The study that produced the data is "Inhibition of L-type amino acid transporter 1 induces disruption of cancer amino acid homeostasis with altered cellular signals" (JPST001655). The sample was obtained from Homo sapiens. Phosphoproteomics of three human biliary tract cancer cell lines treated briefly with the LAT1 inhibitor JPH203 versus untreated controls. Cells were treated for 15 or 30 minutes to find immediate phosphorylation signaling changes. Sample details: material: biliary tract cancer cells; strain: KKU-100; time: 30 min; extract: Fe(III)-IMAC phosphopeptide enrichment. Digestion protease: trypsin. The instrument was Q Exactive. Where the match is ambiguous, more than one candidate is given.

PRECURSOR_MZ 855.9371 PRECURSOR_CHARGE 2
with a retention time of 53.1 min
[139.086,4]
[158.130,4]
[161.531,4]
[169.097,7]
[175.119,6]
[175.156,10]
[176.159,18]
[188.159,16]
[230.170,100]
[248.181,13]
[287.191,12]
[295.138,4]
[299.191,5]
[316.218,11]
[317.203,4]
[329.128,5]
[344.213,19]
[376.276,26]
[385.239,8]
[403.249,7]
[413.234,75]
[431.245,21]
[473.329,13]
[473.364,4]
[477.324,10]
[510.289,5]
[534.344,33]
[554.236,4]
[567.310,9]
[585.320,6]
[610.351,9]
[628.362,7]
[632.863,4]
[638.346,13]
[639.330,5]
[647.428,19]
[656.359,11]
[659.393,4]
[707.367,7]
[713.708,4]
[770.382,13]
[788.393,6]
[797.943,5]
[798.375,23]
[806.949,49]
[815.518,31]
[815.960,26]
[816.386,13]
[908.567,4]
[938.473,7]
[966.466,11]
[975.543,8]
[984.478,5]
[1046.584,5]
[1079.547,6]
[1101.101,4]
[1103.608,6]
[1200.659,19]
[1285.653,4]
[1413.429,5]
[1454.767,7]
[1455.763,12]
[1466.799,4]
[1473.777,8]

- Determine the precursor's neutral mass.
  From (m/z − 1.00728) × 2 we get 1709.860 Da.

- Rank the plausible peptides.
  [+229.1629]-GGS[+79.9663]PGAC[+57.0215]PALGTK[+229.1629], probability 0.99

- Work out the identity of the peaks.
  376.28 = y1, 477.32 = y2, 534.34 = y3, 647.43 = y4, 815.52 = y6, 975.54 = y7, 1046.58 = y8, 1103.61 = y9, 1200.66 = y10, 287.19 = b1, 344.21 = b2, 413.23 = b3-H3PO4, 510.29 = b4-H3PO4, 567.31 = b5-H3PO4, 638.35 = b6-H3PO4, 798.38 = b7-H3PO4, 966.47 = b9-H3PO4, 1079.55 = b10-H3PO4, 316.22 = a2, 806.95 = prec-H3PO4++, 169.10 = int PA, 329.13 = int AC[+57.0215]P, 554.24 = int PGAC[+57.0215]PA, 230.17 = tag ion

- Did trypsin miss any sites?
  Zero missed sites.

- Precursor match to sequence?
  The expected m/z is 855.9362, making the error +1.1 ppm.